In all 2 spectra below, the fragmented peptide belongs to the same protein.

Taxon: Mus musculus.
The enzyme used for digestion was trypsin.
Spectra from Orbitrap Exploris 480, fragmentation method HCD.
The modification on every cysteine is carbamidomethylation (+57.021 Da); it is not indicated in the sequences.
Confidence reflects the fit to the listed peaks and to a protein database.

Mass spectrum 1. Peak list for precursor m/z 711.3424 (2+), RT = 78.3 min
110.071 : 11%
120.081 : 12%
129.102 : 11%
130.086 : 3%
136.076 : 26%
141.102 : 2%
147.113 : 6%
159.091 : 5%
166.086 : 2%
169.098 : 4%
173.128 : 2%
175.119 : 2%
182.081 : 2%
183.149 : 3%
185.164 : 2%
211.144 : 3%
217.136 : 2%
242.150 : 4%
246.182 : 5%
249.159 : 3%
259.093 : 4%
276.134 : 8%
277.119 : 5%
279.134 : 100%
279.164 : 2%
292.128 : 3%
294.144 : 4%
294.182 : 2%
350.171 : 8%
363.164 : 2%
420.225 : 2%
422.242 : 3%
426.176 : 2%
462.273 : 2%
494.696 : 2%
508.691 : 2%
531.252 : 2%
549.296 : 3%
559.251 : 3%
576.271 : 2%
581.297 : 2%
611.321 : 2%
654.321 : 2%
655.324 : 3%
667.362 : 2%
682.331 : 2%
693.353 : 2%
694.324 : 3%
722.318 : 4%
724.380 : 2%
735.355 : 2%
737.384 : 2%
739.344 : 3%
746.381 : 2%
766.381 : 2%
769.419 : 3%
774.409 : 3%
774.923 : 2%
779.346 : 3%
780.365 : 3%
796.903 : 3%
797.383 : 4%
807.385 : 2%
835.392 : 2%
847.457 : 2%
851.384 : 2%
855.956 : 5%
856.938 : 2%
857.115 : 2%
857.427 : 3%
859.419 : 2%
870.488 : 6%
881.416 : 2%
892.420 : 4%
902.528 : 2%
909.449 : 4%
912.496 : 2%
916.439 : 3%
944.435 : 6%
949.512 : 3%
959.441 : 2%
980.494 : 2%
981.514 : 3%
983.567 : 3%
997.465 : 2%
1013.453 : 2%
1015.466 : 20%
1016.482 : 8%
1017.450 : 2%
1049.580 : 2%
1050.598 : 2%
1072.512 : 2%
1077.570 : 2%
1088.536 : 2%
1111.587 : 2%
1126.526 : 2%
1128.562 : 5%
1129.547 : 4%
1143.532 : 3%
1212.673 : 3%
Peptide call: YLNSGGFIGYAPY
Probability: 99%
Labelled peaks: imm(F) at 120.081; imm(Y) at 136.076; internal AP-CO at 141.102; internal AP at 169.098; y1 at 182.081; a2 at 249.159; y2 at 279.134; internal GYA at 292.128; y3 at 350.171; b7-NH3 at 722.318; b7 at 739.344; b8-NH3 at 835.392; b9-NH3 at 892.420; b9 at 909.449; b10 at 1072.512; b11-NH3 at 1126.526

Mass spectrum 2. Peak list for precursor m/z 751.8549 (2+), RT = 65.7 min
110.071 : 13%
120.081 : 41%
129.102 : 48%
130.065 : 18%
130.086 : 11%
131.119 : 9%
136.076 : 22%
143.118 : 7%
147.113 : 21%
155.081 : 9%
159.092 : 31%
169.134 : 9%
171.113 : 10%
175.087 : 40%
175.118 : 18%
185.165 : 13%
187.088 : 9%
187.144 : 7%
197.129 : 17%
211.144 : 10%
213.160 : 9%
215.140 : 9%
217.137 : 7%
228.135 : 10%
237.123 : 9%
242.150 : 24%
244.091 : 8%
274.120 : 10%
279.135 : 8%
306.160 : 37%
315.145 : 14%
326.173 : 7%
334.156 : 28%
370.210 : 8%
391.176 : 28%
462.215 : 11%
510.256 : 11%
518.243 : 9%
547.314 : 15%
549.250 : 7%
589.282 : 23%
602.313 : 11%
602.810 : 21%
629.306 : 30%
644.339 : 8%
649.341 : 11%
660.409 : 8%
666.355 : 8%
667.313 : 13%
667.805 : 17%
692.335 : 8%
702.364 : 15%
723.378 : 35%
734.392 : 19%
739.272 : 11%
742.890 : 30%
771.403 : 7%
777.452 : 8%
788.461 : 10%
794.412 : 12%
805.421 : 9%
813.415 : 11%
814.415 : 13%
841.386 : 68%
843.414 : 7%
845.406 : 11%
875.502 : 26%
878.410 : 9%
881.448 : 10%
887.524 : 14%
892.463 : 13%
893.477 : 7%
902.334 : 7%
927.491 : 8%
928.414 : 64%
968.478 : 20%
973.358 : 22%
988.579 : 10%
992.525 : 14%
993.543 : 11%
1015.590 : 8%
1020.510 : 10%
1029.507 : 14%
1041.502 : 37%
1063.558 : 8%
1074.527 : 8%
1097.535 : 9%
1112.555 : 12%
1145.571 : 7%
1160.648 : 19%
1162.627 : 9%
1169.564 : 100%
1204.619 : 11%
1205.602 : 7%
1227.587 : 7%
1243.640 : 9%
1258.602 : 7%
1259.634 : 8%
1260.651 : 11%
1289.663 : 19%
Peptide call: FWGALSPDGYYAR
Probability: 99%
Labelled peaks: imm(F) at 120.081; imm(Y) at 136.076; imm(W) at 159.092; y1 at 175.118; internal GAL at 242.150; a2 at 306.160; internal WGA at 315.145; b2 at 334.156; b3 at 391.176; b4 at 462.215; y5 at 629.306; y7 at 841.386; y8 at 928.414; y9 at 1041.502; y11 at 1169.564

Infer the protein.
Procollagen-lysine,2-oxoglutarate 5-dioxygenase 2 (Plod2, Q9R0B9).

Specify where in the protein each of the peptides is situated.
YLNSGGFIGYAPY (163-175), FWGALSPDGYYAR (428-440).

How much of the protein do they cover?
The sequence coverage is 26 of 737 residues, equal to 4%.